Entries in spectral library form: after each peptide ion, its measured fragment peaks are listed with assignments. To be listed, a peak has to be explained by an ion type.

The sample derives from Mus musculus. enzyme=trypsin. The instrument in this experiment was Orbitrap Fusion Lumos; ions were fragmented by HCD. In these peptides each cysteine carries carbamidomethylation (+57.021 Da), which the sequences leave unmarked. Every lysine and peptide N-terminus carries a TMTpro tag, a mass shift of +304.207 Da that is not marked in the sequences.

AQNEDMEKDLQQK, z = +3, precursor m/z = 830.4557
305.21	818 intact tag
348.26	382 a1
376.25	684 b1
451.32	835 y1
504.31	371 b2
562.35	216 y2-17
579.38	662 y2
618.36	311 b3
684.43	130 y6^2
690.41	236 y3-17
707.44	366 y3
747.39	174 b4
777.91	157 b8^2
808.42	186 int(DMEK)
814.47	222 y8^2
820.52	680 y4
826.42	112 b9-18^2
835.42	629 b9^2
862.42	999 b5
891.96	130 b10^2
935.55	340 y5
955.99	204 b11^2
993.47	231 b6
1020.02	163 b12^2
1048.56	139 y12-18^2
1122.51	292 b7
1669.83	146 b9
Confidence: very strong